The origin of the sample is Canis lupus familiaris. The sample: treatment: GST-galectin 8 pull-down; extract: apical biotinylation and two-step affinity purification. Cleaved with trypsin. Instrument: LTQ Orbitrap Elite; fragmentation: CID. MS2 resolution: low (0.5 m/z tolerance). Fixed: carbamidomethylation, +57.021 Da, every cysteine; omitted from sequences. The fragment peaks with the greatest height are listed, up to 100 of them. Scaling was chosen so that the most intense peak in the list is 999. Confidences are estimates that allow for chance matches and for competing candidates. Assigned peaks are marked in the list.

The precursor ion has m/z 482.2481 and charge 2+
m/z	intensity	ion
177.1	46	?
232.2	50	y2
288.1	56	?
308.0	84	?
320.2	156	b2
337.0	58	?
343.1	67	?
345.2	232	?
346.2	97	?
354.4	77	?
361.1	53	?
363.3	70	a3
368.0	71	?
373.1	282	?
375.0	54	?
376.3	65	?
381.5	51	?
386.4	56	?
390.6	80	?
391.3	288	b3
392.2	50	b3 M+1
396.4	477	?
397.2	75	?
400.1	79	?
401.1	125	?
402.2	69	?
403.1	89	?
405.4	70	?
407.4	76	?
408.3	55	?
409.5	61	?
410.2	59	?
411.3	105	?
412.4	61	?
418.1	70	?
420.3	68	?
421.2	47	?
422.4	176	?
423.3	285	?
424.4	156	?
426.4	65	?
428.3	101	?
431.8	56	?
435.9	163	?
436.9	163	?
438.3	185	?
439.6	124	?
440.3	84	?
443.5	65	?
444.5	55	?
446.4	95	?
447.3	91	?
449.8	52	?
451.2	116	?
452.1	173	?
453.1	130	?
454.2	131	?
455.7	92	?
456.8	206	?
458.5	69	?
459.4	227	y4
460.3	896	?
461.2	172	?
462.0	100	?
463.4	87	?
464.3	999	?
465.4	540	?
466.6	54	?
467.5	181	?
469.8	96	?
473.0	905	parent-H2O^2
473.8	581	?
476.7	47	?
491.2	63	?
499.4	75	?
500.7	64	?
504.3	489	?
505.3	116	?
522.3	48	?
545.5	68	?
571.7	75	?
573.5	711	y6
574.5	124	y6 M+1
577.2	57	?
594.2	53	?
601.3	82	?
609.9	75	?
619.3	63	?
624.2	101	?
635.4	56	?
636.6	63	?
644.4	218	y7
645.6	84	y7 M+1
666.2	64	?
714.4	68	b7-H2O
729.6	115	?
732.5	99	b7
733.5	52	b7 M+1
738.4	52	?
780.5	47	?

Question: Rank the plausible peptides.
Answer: M[+31.9898]RAGGARGR 0.90

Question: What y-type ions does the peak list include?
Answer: y2, y4, y6 and y7.